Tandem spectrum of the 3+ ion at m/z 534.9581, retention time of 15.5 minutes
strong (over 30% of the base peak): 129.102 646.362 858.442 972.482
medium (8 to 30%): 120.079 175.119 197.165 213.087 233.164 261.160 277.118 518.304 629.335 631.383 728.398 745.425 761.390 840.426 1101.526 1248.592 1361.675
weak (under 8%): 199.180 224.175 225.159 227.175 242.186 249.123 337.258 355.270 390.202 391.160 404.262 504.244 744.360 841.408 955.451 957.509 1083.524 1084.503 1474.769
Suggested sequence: KILFENPDQNTKR, 99%
Molecular formula: C70H115N21O22 | Theoretical neutral mass: 1601.8526 Da | Explained intensity: 85% | Backbone bonds with an ion: 11 of 12 | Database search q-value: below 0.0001 | Taxon: Sordaria macrospora | Precursor neutral mass: 1601.852 Da
Ion assignments:
mz,ion
175.12,y1 +R
404.26,y3 +TK
518.30,y4 +N
646.36,y5 +Q
761.39,y6 +D
858.44,y7 +P
972.48,y8 +N
1101.53,y9 +E
1248.59,y10 +F
1361.68,y11 +L
1474.77,y12 +I
242.19,b2 +KI
355.27,b3 +L
631.38,b5 +FE
745.43,b6 +N
957.51,b8 +PD
629.34,y5-NH3
744.36,y6-NH3
840.43,y7-H2O
841.41,y7-NH3
955.45,y8-NH3
1083.52,y9-H2O
1084.50,y9-NH3
224.18,b2-H2O
225.16,b2-NH3
337.26,b3-H2O
728.40,b6-NH3
199.18,int. IL-CO
213.09,int. PD
227.18,int. IL
233.16,int. LF-CO
249.12,int. FE-CO
261.16,int. LF
277.12,int. FE
390.20,int. LFE
391.16,int. FEN
504.24,int. LFEN
120.08,imm. F

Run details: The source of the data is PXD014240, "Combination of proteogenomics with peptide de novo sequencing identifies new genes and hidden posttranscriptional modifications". This sample is of Sordaria macrospora origin. Experimental condition: strain: R19027 (wild type); genotype: wild type; genome: PRJNA391581; material: mycelium; time: 7 days; medium: BMM liquid medium; method: trypsin digestion, pH 8. The enzyme used for digestion was trypsin.